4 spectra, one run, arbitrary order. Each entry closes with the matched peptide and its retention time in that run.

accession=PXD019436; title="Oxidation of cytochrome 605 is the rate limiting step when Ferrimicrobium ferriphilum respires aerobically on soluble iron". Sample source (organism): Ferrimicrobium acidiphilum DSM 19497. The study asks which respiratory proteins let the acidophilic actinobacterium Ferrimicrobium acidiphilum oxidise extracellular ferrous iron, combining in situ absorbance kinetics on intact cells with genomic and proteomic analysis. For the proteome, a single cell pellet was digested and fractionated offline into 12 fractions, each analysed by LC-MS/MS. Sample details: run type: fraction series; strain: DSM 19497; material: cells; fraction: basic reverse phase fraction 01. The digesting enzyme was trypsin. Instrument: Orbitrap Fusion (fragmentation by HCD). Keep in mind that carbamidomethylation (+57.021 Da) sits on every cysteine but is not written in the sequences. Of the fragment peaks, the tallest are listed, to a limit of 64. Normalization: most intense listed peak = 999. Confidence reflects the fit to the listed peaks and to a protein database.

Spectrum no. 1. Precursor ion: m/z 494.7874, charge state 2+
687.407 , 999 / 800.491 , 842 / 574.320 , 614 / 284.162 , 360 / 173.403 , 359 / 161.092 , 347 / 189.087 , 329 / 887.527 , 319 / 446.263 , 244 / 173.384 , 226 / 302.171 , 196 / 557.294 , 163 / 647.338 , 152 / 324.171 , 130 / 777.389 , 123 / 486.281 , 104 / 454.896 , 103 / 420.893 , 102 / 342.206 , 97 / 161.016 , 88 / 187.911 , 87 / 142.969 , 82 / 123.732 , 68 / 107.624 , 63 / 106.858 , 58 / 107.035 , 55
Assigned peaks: {"y4": 446.263, "y5 +Q": 574.320, "y6 +I": 687.407, "y7 +L": 800.491, "y8 +S": 887.527, "b2 +TS": 189.087, "b3 +L": 302.171, "y5-NH3": 557.294, "b3-H2O": 284.162, "a2": 161.092, "parent-NH3++": 486.281}
Assignment: TSLIQGLQ(deam)K - 95%
tR = 28.0 min

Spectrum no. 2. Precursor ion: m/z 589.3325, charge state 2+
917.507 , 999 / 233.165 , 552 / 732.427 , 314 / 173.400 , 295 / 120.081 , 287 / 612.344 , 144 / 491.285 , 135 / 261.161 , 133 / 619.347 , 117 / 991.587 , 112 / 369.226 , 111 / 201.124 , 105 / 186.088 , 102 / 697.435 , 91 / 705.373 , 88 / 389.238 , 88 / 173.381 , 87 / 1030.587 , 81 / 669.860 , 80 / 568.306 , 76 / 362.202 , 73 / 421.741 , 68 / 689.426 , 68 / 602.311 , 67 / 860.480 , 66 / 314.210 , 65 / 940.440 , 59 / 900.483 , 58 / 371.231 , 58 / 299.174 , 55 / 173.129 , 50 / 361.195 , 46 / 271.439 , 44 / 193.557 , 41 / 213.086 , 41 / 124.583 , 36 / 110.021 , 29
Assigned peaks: {"y5": 491.285, "y6 +Q": 619.347, "y7 +L": 732.427, "y8 +Q": 860.480, "y9 +G": 917.507, "y10 +L": 1030.587, "b2 +FL": 261.161, "y6-NH3": 602.311, "y8-H2O++": 421.741, "y9-NH3": 900.483, "a2": 233.165, "internal-GQ": 186.088, "internal-LGQ": 299.174, "immonium F": 120.081}
Assignment: FLGQLQSSGIK - 99%
tR = 55.7 min

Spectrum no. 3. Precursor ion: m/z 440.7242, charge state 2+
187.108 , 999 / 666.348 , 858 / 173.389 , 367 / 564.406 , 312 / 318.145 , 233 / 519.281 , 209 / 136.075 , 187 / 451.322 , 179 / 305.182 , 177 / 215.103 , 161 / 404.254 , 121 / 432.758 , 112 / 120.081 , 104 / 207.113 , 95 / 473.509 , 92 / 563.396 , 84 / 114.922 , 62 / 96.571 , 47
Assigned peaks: {"y3 +TGK": 305.182, "y4 +V": 404.254, "y5 +D": 519.281, "y6 +F": 666.348, "b2 +DV": 215.103, "a2": 187.108, "immonium F": 120.081}
Assignment: DVFDVTGK - 99%
tR = 27.9 min

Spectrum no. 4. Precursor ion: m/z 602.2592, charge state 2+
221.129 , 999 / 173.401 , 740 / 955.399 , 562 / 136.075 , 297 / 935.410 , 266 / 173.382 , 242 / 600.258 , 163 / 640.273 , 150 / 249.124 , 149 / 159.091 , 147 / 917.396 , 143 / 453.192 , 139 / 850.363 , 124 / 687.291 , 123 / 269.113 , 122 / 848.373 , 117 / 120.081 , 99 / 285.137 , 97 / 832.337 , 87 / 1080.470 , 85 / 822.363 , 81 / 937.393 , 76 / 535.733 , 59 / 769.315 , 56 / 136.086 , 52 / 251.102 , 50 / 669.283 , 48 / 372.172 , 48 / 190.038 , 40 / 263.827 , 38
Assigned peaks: {"y2 +YS": 269.113, "y5 +HFS": 640.273, "y6 +E": 769.315, "y7 +W": 955.399, "b2 +TF": 249.124, "b6": 848.373, "b7 +S": 935.410, "y2-H2O": 251.102, "y7-H2O": 937.393, "b7-H2O": 917.396, "a2": 221.129, "internal-HF": 285.137, "internal-WEH": 453.192, "internal-FWEH": 600.258, "immonium F": 120.081, "immonium Y": 136.075, "immonium W": 159.091}
Assignment: TFWEHFSYS - 99%
tR = 63.2 min